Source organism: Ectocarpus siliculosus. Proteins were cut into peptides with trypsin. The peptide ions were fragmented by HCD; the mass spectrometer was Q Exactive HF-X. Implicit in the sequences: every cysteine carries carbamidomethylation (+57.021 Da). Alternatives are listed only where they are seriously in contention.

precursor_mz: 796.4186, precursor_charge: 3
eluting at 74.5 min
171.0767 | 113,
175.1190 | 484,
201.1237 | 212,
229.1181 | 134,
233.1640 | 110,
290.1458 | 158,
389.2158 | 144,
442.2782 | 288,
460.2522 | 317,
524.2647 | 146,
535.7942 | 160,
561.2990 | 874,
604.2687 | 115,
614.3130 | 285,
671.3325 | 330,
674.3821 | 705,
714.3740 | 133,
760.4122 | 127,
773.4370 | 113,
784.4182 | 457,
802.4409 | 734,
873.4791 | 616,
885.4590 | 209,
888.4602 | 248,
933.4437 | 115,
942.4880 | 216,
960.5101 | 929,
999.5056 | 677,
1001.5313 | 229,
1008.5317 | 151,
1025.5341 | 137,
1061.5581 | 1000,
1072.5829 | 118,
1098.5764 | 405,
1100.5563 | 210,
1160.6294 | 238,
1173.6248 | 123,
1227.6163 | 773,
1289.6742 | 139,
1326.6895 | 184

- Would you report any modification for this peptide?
  No modifications to list.

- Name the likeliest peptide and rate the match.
  AMIAHFITGGVEVTSAQITAVDR, probability 99%

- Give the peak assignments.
  175.1190 -> y1, 201.1237 -> VT internal, 229.1181 -> VE internal, 290.1458 -> y2, 389.2158 -> y3, 460.2522 -> y4, 524.2647 -> b5, 561.2990 -> y5, 614.3130 -> b12²⁺, 671.3325 -> b6, 674.3821 -> y6, 714.3740 -> b14²⁺, 784.4182 -> b7, 802.4409 -> y7, 873.4791 -> y8, 885.4590 -> b8, 942.4880 -> b9, 960.5101 -> y9, 999.5056 -> b10, 1061.5581 -> y10, 1098.5764 -> b11, 1160.6294 -> y11, 1227.6163 -> b12, 1289.6742 -> y12, 1326.6895 -> b13

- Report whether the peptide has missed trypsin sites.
  Missed sites: 0.

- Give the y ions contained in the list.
  y1, y2, y3, y4, y5, y6, y7, y8, y9, y10, y11 and y12.